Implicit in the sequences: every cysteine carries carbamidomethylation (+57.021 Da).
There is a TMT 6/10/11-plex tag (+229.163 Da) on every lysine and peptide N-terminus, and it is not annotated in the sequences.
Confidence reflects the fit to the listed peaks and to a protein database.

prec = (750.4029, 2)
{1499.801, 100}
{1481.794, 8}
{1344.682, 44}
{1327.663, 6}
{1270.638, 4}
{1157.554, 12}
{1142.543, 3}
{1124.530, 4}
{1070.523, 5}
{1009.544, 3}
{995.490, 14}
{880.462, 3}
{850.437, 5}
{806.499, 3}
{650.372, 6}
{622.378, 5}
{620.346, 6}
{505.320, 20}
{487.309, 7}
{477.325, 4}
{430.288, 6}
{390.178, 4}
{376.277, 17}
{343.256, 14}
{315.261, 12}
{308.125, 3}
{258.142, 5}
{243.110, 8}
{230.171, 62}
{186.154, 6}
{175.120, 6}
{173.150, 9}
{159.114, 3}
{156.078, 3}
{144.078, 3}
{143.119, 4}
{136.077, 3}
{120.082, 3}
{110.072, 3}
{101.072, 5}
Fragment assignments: y1 (376.277), y2 (505.320), y3 (620.346), y5 (850.437), y7 (1070.523), y8 (1157.554), b1 (343.256), b2 (430.288), b3 (487.309), b4 (650.372), b6 (880.462), b7 (995.490), b8 (1124.530), a1 (315.261), a4 (622.378), precursor (1499.801), int(SGY) (308.125), Y immonium (136.077), cleaved tag (230.171)
Peptide candidates:
* LSGYTEDEK (almost certain, 99%)
PTMs: only the fixed ones | Monoisotopic mass: 1498.7921 Da | Intensity explained: 69% | Cleavages seen: 7 of 8 | Protein: Lon protease (lon, Q0KBK2) | Precursor neutral mass: 1498.791 Da | Residues the ladder does not order: T5-E6

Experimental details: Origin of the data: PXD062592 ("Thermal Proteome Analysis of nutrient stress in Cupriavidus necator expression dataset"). Derived from Cupriavidus necator H16. Recorded for this sample: strain: H16; material: cells. Digestion of the proteins employed trypsin. Acquired on Q Exactive. Fragments with a clear isotope pattern were recalculated as singly charged ions.